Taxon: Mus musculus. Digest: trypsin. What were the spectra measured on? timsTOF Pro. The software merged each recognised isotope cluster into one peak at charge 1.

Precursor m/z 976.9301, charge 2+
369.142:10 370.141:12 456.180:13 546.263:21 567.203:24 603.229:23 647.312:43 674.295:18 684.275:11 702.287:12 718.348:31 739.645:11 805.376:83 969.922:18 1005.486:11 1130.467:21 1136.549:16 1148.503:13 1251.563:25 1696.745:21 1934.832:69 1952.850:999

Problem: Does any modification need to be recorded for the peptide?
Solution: Yes; lactylation on K9.

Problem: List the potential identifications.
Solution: EQESEVDMK[Lactyl]SATDNAAR [0.90]

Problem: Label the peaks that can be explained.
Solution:
- 1952.85: p
- 805.38: y8
- 647.31: y6
- 718.35: y7
- 1251.56: y11
- 603.23: b5
- 546.26: y5
- 1130.47: b9-18
- 674.30: a6
- 1136.55: y10
- 456.18: b4-18
- 702.29: b6
- 684.28: b6-18
- 1005.49: y9
- 369.14: b3-18

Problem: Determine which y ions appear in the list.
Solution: y5, y6, y7, y8, y9, y10 and y11.

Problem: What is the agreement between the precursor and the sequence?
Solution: The theoretical value, m/z 976.9287, yields a relative error of +1.4 ppm.